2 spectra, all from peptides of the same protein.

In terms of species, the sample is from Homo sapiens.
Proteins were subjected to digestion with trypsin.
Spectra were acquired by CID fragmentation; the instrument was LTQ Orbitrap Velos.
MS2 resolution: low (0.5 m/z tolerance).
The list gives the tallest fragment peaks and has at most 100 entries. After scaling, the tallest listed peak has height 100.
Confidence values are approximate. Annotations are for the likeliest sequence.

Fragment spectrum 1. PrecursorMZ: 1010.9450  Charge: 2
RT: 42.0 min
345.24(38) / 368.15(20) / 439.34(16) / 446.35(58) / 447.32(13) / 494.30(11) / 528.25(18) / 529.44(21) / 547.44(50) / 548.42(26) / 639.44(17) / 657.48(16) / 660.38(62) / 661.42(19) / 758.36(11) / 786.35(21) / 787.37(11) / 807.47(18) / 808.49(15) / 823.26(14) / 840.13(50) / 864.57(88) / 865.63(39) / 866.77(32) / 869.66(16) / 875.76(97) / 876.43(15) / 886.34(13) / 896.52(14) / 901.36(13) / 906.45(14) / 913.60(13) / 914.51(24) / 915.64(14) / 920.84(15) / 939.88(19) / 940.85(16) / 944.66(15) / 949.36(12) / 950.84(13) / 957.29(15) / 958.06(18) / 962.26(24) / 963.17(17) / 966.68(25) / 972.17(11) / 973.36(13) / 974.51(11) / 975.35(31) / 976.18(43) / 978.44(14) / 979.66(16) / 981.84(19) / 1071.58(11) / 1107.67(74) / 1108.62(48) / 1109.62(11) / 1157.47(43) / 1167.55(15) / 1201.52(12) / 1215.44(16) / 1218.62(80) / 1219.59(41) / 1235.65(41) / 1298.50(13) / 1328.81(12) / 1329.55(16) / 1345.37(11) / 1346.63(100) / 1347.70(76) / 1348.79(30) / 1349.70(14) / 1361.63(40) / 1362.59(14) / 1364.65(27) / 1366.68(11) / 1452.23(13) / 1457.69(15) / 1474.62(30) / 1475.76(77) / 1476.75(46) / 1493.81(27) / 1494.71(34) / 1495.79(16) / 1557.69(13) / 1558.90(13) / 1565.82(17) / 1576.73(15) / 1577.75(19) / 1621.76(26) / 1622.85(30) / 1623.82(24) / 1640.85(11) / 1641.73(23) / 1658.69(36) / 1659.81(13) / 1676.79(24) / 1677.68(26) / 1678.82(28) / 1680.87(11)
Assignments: 345.24 = y3+ +PTK; 446.35 = y4+ +T; 547.44 = y5+ +T; 660.38 = y6+ +L; 807.47 = y7+ +F; 864.57 = y8+ +G; 1107.67 = y9+ +Y[Phospho]; 1235.65 = y10+ +Q; 1364.65 = y11+ +E; 1493.81 = y12+ +E; 1621.76 = y14+ +GA; 1678.82 = y15+ +G; 840.13 = y15++; 875.76 = y16++ +A; 528.25 = b7+; 657.48 = b8+ +E; 786.35 = b9+ +E; 914.51 = b10+ +Q; 1157.47 = b11+ +Y[Phospho]; 1361.63 = b13+ +GF; 1474.62 = b14+ +L; 1676.79 = b16+ +TT; 439.34 = b6-H2O+; 639.44 = b8-H2O+; 896.52 = b10-H2O+; 1457.69 = b14-NH3+; 1557.69 = b15-H2O+; 758.36 = a9+; 447.32 = y4+ isotope; 661.42 = y6+ isotope; 787.37 = b9+ isotope; 865.63 = y8+ isotope; 915.64 = b10+ isotope; 1108.62 = y9+ isotope; 1362.59 = b13+ isotope; 1622.85 = y14+ isotope; 1677.68 = b16+ isotope
Proposed peptide: AAEAGGAEEQY[Phospho]GFLTTPTK (confidence 99%)

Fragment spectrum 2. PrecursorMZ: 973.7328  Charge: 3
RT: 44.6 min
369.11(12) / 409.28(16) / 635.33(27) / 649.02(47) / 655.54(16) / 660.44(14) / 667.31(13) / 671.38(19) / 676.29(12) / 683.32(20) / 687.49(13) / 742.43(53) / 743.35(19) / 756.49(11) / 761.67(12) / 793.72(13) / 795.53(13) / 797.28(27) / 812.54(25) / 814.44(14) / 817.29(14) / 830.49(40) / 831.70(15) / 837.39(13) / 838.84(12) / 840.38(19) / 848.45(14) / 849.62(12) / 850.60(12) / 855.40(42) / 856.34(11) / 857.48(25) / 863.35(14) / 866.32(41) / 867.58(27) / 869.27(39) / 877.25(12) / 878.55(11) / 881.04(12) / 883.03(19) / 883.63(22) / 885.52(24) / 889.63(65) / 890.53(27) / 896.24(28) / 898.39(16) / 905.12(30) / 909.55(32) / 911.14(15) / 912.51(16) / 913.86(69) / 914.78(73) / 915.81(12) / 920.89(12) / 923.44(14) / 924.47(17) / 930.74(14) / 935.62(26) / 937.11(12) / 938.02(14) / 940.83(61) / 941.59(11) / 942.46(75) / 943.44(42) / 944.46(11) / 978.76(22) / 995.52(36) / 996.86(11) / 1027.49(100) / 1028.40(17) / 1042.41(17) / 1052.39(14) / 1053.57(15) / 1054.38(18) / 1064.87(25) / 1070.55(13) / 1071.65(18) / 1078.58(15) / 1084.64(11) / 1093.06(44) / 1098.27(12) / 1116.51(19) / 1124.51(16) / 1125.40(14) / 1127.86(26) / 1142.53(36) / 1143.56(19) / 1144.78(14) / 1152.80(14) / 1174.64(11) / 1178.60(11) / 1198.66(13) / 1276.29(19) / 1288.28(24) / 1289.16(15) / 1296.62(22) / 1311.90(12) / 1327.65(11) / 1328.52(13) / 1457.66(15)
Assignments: 409.28 = y3+ +FSR; 671.38 = y5+ +M[Oxidation]D; 742.43 = y6+ +A; 855.40 = y7+ +L; 942.46 = y8+ +S; 1070.55 = y9+ +Q; 1296.62 = y11+ +PE; 649.02 = y11++; 889.63 = y15++; 1027.49 = y17++ +EF; 1288.28 = y22++; 866.32 = b8+; 995.52 = b9+ +E; 1142.53 = b10+ +F; 1327.65 = b12+ +GQ; 1198.66 = b21++; 837.39 = y7-H2O+; 924.47 = y8-H2O+; 913.86 = y16-H3PO4++; 848.45 = b8-H2O+; 1124.51 = b10-H2O+; 743.35 = y6+ isotope; 856.34 = y7+ isotope; 943.44 = y8+ isotope; 1125.40 = b10-H2O+ isotope; 1143.56 = b10+ isotope
Proposed peptide: SEQSSM[Oxidation]SIEFGQES[Phospho]PEQSLAM[Oxidation]DFSR (confidence 99%)

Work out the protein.
Microtubule-associated protein 1B (MAP1B, P46821).